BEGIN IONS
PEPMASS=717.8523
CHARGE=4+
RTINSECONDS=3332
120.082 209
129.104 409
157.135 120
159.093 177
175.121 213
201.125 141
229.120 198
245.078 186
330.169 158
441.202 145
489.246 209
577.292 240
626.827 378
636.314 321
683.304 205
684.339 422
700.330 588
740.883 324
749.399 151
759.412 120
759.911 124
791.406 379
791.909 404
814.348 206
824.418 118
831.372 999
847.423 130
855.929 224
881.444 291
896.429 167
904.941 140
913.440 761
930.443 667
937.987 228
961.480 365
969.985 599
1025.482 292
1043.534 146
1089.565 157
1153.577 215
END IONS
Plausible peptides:
* NKVDENMVIDETLDVKEM(ox)IFNAER, 99%
Elemental formula: C121H198N32O44S2
Matched intensity: 89%
Bond coverage: 16 of 23
Protein's organism: Homo sapiens
Stretches of unproven order: N1-N6, N21-E23
Annotation: 120.08: imm. F; 175.12: y1; 201.13: int ID-CO; 229.12: int ID; 245.08: int DE; 330.17: int TLD; 489.25: y4; 577.29: y9++; 626.83: y10++; 636.31: y5; 683.30: b6-NH3; 684.34: y11++; 700.33: b6; 740.88: y12++; 749.40: y6; 759.41: y13-CH4SO++; 759.91: y13-CH4SO++ iso1; 791.41: y13++; 791.91: y13++ iso1; 814.35: b7-NH3; 831.37: b7; 847.42: y14-NH3++; 855.93: y14++; 881.44: y15-CH4SO++; 896.43: y7; 913.44: y15++; 930.44: b8; 937.99: y16-CH4SO++; 961.48: y16-NH3++; 969.99: y16++; 1025.48: y8; 1043.53: b9; 1153.58: y9

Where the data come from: Species: Homo sapiens. Cleavage enzyme: trypsin. Fragmentation = HCD.